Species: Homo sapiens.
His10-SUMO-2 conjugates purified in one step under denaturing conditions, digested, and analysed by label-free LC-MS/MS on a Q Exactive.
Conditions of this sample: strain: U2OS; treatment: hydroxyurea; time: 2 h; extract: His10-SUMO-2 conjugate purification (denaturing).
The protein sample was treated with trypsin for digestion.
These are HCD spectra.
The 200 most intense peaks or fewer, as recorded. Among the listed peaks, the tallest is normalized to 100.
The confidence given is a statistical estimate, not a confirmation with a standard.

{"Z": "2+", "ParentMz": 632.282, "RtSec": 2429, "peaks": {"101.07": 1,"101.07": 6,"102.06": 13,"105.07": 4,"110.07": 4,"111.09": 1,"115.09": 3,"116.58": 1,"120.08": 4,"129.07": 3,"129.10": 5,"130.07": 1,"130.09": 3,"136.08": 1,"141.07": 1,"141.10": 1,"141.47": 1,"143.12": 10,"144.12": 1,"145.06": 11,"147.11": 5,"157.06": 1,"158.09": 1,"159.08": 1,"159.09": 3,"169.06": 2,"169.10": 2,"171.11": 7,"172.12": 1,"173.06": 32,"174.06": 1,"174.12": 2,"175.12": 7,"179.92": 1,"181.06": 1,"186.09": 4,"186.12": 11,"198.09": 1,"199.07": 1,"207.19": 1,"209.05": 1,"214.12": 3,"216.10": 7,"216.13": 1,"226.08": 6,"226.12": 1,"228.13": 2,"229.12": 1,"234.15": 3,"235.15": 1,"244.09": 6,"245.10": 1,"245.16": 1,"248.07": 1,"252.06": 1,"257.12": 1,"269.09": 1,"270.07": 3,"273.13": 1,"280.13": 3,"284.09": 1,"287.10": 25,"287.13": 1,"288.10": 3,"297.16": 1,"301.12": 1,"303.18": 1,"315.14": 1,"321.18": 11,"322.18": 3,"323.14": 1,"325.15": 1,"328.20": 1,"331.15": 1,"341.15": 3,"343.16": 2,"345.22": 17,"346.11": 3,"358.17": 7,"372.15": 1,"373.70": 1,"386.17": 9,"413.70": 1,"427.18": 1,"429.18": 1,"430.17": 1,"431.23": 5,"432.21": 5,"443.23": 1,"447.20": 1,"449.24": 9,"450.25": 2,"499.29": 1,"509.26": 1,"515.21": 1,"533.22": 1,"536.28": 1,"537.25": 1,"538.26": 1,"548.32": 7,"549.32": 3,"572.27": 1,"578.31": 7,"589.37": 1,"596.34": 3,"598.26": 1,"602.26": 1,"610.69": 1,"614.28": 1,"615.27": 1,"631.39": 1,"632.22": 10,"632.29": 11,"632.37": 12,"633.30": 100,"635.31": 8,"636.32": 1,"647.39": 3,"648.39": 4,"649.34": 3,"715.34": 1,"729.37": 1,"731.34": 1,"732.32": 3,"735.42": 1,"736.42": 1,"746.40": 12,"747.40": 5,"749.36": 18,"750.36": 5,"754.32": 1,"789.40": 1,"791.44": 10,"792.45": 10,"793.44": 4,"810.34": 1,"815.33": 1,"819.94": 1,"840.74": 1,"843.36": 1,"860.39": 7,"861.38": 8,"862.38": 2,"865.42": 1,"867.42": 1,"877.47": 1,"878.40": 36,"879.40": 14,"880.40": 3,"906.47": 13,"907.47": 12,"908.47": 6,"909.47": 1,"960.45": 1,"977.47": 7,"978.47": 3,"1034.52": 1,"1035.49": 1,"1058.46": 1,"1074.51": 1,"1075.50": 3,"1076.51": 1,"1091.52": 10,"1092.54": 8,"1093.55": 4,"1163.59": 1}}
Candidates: {"(+43.01)-ENVENWQSSK": "firm, 99%"}
Molecular formula: C52H78N16O21; Calculated mass: 1262.5527 Da; Explained intensity: 45%; Bonds covered: 9 of 9; Order not shown by the fragments: none
Fragment assignments: 101.07 Q immonium, 102.06 E immonium, 129.10 y1-H2O, 130.09 y1-NH3, 145.06 a1, 147.11 y1, 159.09 W immonium, 173.06 b1, 174.06 b1 13C, 186.12 internal NV-CO, 198.09 internal QS-H2O, 214.12 internal NV, 216.10 internal QS, 216.13 y2-H2O, 226.08 internal EN-H2O, 229.12 internal VE, 234.15 y2, 244.09 internal EN, 245.10 internal EN 13C, 269.09 b2-H2O, 270.07 b2-NH3, 287.10 b2, 288.10 b2 13C, 315.14 internal WQ, 321.18 y3, 322.18 y3 13C, 325.15 internal NVE-H2O, 343.16 internal NVE, 358.17 a3, 386.17 b3, 430.17 internal ENW, 431.23 y4-H2O, 432.21 y4-NH3, 449.24 y4, 450.25 y4 13C, 515.21 b4, 537.25 y9-H2O 2+, 635.31 y5, 636.32 y5 13C, 731.34 y6-H2O, 732.32 y6-NH3, 749.36 y6, 750.36 y6 13C, 815.33 b6, 860.39 y7-H2O, 861.38 y7-NH3, 862.38 y7-NH3 13C, 878.40 y7, 879.40 y7 13C, 960.45 y8-NH3, 977.47 y8, 978.47 y8 13C, 1091.52 y9